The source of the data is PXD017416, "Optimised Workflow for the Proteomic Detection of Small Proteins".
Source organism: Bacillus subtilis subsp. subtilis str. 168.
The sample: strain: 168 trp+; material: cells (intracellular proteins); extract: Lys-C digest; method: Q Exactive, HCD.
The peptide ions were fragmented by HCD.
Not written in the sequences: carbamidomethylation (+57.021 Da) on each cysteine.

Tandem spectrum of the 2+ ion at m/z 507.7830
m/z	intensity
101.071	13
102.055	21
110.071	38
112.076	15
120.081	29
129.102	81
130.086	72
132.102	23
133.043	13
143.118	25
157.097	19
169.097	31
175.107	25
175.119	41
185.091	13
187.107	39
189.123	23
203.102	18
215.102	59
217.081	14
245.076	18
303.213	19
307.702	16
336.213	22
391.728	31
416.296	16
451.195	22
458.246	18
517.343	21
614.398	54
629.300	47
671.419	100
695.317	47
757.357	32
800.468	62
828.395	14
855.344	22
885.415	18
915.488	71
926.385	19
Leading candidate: VDEGPTLKR (confident)
Chemical formula: C43H75N13O15
Monoisotopic mass: 1013.5506 Da
Intensity explained: 49%
Backbone bonds with an ion: 8 of 8
Source protein: Large ribosomal subunit protein uL22 (rplV, P42060)
Observed mass: 1013.551 Da
Peptide ends: one end was not made by the enzyme
Explained peaks:
  671.419 y6
  915.488 y8
  800.468 y7
  215.102 b2
  614.398 y5
  175.119 y1
  187.107 a2
  391.728 y7-H2O²⁺
  336.213 y6²⁺
  517.343 y4
  102.055 immonium E
  303.213 y2
  458.246 y8²⁺
  245.076 int DE
  307.702 y5²⁺
  416.296 y3
  217.081 int DE-CO